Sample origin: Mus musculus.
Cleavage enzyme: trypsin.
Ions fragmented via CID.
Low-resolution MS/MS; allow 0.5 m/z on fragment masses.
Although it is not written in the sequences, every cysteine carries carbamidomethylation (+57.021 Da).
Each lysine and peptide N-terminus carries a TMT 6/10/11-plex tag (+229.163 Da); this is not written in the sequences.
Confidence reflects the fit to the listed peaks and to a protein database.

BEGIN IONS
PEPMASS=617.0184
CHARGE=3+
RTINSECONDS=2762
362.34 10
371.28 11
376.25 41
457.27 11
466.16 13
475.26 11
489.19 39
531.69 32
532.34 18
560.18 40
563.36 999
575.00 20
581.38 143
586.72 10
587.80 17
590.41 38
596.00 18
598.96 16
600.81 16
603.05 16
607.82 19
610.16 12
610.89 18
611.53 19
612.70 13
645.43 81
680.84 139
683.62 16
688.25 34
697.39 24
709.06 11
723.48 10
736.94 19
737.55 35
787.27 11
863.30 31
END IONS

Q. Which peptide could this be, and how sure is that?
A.
#1 YSHNSLMVQAIK | high

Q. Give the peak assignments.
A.
y(1) 376.25
y(2) 489.19
y(3) 560.18
y(4) 688.25
b(7)(2+) 531.69
b(8)(2+) 581.38
b(9)(2+) 645.43
b(10)(2+) 680.84
b(11)(2+) 737.55

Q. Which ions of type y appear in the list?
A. y1, y2, y3 and y4.

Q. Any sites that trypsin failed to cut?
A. Zero missed sites.